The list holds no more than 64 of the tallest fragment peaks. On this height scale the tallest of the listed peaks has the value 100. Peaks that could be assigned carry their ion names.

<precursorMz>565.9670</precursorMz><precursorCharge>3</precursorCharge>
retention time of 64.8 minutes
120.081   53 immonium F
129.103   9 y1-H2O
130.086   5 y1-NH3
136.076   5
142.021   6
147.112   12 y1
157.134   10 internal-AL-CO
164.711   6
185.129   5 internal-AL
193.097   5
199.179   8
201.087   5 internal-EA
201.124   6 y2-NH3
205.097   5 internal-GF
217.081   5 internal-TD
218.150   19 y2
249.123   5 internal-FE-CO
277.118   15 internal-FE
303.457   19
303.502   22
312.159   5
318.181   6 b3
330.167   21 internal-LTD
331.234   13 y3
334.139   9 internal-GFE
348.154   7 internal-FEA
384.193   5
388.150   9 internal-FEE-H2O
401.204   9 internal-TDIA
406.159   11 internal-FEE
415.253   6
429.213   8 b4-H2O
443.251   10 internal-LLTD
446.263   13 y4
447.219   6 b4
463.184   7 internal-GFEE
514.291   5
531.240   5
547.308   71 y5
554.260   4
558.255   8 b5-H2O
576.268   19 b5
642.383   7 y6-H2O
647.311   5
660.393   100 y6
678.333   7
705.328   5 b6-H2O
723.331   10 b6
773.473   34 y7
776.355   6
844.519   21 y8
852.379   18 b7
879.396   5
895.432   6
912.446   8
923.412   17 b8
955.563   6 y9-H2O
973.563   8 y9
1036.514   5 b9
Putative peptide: LGFEEFEALLTDIAK (confidence 99%)
PTMs: none
Monoisotopic mass: 1694.8767 Da
Mass error: +1.5 ppm
Share of listed intensity explained: 81%
From protein: Calpain-B (CalpB, Q9VT65)
Observed mass: 1694.879 Da
Order taken from the database: L1-F3

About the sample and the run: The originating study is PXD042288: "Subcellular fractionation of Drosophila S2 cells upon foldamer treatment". Source species: Drosophila melanogaster. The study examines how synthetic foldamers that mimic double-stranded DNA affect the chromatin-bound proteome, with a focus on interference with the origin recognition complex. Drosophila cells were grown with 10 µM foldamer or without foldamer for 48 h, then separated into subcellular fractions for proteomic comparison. The sample: material: cultured cells; medium: Schneider's Drosophila medium; time: 48 h. enzyme=trypsin. The instrument in this experiment was Q Exactive HF; ions were fragmented by HCD.